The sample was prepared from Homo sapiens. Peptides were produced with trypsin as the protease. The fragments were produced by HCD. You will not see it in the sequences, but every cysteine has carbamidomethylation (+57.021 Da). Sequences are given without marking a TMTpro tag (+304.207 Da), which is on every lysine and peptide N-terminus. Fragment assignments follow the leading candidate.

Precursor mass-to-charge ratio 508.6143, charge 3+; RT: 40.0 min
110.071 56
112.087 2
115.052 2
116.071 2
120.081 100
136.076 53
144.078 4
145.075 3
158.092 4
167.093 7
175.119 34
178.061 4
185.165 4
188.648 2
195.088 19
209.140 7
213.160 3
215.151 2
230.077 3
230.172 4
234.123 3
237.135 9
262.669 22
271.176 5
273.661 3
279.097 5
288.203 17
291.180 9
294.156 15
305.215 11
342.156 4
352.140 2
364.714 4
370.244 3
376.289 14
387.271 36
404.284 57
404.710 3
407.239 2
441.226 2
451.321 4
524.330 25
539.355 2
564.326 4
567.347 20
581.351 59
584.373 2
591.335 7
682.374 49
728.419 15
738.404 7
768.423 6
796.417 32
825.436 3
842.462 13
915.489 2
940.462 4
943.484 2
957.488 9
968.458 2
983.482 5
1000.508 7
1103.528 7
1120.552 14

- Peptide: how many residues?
  Peptide length = 10 residues.

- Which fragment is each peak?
  175.119 -> y1 +R | 288.203 -> y2 +I | 387.271 -> y3 +V | 524.330 -> y4 +H | 262.669 -> y4++ | 581.351 -> y5 +G | 291.180 -> y5++ | 728.419 -> y6 +F | 364.714 -> y6++ | 842.462 -> y7 +N | 957.488 -> y8 +D | 1120.552 -> y9 +Y | 404.284 -> b1 +V | 567.347 -> b2 +Y | 682.374 -> b3 +D | 796.417 -> b4 +N | 943.484 -> b5 +F | 1000.508 -> b6 +G | 158.092 -> y1-NH3 | 271.176 -> y2-NH3 | 370.244 -> y3-NH3 | 564.326 -> y5-NH3 | 825.436 -> y7-NH3 | 940.462 -> y8-NH3 | 1103.528 -> y9-NH3 | 983.482 -> b6-NH3 | 376.289 -> a1 | 539.355 -> a2 | 768.423 -> a4 | 915.489 -> a5 | 167.093 -> int. GH-CO | 185.165 -> int. VI-CO | 195.088 -> int. GH | 209.140 -> int. HV-CO | 213.160 -> int. VI | 230.077 -> int. DN | 237.135 -> int. HV | 279.097 -> int. YD | 294.156 -> int. GHV | 342.156 -> int. FGH | 407.239 -> int. GHVI | 441.226 -> int. FGHV | 110.071 -> imm. H | 112.087 -> imm. R-NH3 | 120.081 -> imm. F | 136.076 -> imm. Y | 305.215 -> cleaved tag

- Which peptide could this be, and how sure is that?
  VYDNFGHVIR (99%)

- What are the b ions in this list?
  b1, b2, b3, b4, b5 and b6.